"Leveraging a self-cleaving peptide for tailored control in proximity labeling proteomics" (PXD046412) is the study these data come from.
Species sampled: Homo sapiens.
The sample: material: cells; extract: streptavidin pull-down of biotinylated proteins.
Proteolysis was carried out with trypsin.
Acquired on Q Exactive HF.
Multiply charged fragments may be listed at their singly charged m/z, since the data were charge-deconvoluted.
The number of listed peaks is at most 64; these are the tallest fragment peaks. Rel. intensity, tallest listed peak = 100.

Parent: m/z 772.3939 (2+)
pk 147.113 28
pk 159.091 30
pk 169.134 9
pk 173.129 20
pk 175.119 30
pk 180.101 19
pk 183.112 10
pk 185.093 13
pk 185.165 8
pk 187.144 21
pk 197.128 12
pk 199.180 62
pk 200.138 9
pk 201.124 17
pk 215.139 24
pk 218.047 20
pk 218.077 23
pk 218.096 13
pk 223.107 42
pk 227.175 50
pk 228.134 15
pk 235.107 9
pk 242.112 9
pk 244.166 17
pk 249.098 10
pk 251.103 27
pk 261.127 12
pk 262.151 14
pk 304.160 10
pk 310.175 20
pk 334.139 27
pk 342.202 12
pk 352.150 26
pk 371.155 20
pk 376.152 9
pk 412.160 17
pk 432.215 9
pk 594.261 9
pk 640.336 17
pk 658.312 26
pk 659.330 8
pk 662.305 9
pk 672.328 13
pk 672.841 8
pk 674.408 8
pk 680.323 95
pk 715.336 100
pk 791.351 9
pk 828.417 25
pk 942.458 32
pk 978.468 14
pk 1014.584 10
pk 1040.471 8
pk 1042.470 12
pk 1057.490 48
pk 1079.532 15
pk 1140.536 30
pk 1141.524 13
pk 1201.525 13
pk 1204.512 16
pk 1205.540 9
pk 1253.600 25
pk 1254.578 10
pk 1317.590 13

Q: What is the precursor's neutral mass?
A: Neutral mass = 2 × (m/z − 1.00728) = 1542.773 Da.

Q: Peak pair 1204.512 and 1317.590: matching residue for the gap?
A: Delta = 113.078; match: leucine or isoleucine (L/I) (residue mass 113.084).

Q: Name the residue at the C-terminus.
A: Arginine, written R.

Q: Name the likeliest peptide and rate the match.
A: LIIM[+15.9949]DNLGPEQER
Probability: 0.99

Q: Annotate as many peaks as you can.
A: y1 (175.119), y2 (304.160), y3 (432.215), y5 (658.312), y6 (715.336), y7 (828.417), y8 (942.458), y9 (1057.490), y10 (1204.512), y11 (1317.590), b2 (227.175), y9-NH3 (1040.471), y10-NH3^2 (594.261), y11-CH4SO (1253.600), a2 (199.180), internal IM[+15.9949]D (376.152)

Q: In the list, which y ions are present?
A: y1, y2, y3, y5, y6, y7, y8, y9, y10 and y11.

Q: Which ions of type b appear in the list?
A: b2.